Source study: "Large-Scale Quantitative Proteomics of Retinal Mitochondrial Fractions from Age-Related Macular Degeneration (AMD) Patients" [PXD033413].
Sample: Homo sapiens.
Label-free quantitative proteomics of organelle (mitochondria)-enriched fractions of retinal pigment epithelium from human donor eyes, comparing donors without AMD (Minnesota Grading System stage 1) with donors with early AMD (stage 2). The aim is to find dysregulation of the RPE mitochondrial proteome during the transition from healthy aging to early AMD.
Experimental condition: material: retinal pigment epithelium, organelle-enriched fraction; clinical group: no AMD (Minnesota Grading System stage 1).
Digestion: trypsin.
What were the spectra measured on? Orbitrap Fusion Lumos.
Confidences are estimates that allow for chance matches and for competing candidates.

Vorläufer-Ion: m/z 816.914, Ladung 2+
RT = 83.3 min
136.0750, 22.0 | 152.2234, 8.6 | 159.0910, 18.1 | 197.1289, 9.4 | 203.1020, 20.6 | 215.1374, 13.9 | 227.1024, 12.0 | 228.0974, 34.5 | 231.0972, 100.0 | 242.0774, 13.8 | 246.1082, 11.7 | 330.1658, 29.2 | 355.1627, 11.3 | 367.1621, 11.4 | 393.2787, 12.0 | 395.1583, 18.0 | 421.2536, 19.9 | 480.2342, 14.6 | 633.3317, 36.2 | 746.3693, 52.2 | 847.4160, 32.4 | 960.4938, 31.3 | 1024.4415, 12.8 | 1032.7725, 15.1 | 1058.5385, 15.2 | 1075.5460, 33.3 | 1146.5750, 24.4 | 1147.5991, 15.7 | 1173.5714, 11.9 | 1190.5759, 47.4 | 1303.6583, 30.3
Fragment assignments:
TL-H2O internal 197.1289
a2 203.1020
TL internal 215.1374
b2 231.0972
b3 330.1658
y3 421.2536
y5 633.3317
y9 1075.5460
y10 1190.5759
y11 1303.6583
Interpretation: TEVIDNTLNPDFVR
Confidence: 0.90
Mods: none
Chemical formula: C71H113N19O25
Calculated mass: 1631.8155 Da
Intensity explained: 46%
Bonds covered: 6 of 13
Measured neutral mass: 1631.813 Da
Order taken from the database: T1-E2, N6-N9, P10-D11, F12-R14